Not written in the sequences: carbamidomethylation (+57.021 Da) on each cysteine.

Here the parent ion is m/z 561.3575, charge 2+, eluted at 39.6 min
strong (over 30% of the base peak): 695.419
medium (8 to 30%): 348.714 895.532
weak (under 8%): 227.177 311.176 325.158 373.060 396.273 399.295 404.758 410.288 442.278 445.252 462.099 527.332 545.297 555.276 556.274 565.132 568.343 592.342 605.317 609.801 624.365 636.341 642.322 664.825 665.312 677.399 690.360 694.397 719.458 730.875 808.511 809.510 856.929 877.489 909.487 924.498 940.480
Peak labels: {"227.177": "b_2", "404.758": "y_8(2+)", "527.332": "y_5", "695.419": "y_7", "719.458": "b_8-H2O", "808.511": "y_8", "895.532": "y_9"}
Ranked matches:
  IISIPAAALPR, high
PTMs: none | Formula: C52H92N14O13 | Explained intensity: 47% | Precursor neutral mass: 1120.700 Da | Residues the ladder does not order: P5-A6, A7-R11

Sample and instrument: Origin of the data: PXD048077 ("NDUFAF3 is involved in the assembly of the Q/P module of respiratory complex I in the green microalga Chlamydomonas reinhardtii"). The sample derives from Chlamydomonas reinhardtii. Enzyme: trypsin. Note that the instrument was Q Exactive.